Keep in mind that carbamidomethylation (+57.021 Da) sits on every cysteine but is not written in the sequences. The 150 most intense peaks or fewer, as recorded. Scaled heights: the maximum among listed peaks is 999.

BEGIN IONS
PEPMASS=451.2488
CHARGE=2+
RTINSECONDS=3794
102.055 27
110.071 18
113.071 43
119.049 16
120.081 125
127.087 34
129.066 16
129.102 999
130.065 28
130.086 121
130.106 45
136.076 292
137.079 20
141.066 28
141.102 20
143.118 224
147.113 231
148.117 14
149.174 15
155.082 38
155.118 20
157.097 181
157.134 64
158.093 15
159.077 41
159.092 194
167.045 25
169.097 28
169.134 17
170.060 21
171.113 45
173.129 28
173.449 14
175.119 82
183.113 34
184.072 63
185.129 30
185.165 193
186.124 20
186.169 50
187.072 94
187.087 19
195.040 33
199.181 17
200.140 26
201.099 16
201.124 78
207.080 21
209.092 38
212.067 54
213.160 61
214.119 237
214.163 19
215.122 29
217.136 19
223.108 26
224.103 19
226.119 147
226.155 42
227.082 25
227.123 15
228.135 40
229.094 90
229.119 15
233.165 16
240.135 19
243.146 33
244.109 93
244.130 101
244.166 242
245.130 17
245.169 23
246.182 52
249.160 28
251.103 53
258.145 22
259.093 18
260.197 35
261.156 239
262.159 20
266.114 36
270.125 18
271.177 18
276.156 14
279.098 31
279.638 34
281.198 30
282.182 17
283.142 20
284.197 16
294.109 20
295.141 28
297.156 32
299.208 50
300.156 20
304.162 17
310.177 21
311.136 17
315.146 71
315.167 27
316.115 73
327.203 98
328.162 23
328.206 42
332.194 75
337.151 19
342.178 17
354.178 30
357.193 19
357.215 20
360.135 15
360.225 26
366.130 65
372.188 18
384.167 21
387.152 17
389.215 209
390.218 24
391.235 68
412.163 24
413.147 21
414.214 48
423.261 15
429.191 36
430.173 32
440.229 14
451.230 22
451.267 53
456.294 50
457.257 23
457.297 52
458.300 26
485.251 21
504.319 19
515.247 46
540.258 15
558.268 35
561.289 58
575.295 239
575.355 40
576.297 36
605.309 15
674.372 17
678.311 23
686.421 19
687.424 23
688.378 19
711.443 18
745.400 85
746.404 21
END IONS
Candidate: GVGIWGANK, probability 99%
Modifications: none | Mass error: +1.4 ppm | Bond coverage: 7 of 8 | Protein: Autotransporter domain-containing protein (HMPREF0397_1624, D5REI9)
Ions assigned:
- GA internal, 129.07
- a(2)+, 129.10
- y(1)-NH3+, 130.09
- a(2)+ 13C, 130.11
- GI-CO internal, 143.12
- y(1)+, 147.11
- y(1)+ 13C, 148.12
- b(2)+, 157.10
- immonium W, 159.09
- GI internal, 171.11
- a(3)+, 186.12
- b(3)+, 214.12
- b(3)+ 13C, 215.12
- y(2)-H2O+, 243.15
- WG internal, 244.11
- y(2)-NH3+, 244.13
- y(2)+, 261.16
- y(2)+ 13C, 262.16
- y(5)-NH3++, 279.64
- a(4)+, 299.21
- WGA internal, 315.15
- y(3)-NH3+, 315.17
- b(4)+, 327.20
- b(4)+ 13C, 328.21
- y(3)+, 332.19
- GIW internal, 357.19
- y(4)-NH3+, 372.19
- y(4)+, 389.22
- y(4)+ 13C, 390.22
- GIWG internal, 414.21
- WGAN internal, 429.19
- y(5)-NH3+, 558.27
- y(5)+, 575.30
- y(5)+ 13C, 576.30
- y(6)+, 688.38
- y(7)+, 745.40
- y(7)+ 13C, 746.40

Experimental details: Sample origin: Fusobacterium nucleatum subsp. nucleatum ATCC 23726. Experimental condition: strain: ATCC 23726; material: cells; genome: NZ_CP028109.1. The sample was digested using trypsin. How were the spectra acquired? On Orbitrap Fusion, using HCD.